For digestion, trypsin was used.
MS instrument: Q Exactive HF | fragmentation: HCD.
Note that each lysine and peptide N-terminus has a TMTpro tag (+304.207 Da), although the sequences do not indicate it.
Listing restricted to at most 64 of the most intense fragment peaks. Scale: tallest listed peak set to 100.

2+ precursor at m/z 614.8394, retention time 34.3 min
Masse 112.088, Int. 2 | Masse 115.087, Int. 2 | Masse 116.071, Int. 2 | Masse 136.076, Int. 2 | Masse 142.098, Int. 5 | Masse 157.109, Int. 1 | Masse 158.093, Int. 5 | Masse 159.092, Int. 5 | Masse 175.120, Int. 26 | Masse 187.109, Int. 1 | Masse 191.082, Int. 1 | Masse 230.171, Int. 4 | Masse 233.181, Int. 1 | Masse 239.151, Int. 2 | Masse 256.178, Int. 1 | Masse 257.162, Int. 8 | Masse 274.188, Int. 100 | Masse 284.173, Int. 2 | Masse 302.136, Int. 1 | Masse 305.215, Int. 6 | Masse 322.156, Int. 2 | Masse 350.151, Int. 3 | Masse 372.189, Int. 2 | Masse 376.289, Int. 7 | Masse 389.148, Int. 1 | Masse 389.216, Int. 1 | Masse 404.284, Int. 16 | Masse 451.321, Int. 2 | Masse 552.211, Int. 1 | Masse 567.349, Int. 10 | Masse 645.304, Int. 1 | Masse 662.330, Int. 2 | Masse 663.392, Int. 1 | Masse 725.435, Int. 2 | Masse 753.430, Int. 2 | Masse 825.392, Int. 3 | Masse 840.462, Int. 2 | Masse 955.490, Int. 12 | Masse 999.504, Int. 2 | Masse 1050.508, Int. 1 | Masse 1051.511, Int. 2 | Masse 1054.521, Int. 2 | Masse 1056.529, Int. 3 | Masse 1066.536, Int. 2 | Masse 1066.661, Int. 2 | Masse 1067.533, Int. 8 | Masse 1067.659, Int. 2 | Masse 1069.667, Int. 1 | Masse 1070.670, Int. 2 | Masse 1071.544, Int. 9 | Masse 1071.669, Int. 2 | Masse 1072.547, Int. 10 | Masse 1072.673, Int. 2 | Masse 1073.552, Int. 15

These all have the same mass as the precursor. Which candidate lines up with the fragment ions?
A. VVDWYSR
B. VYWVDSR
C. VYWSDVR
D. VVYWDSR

C, VYWSDVR.

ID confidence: secure
Labelled peaks:
| m/z | ion |
|---|---|
| 274.19 | y2 |
| 175.12 | y1 |
| 404.28 | b1 |
| 955.49 | b5 |
| 567.35 | b2 |
| 257.16 | y2-NH3 |
| 376.29 | a1 |
| 305.22 | intact tag |
| 158.09 | y1-NH3 |
| 159.09 | imm. W |
| 350.15 | YW internal |
| 825.39 | y6 |
| 322.16 | YW-CO internal |
| 753.43 | b3 |
| 112.09 | imm. R-NH3 |
| 840.46 | b4 |
| 136.08 | imm. Y |
| 372.19 | y3-NH3 |
| 725.44 | a3 |
| 662.33 | y5 |
| 389.22 | y3 |
| 552.21 | YWSD internal |
| 389.15 | WSD internal |
| 157.11 | y1-H2O |
| 256.18 | y2-H2O |
| 302.14 | SDV internal |
| 645.30 | y5-NH3 |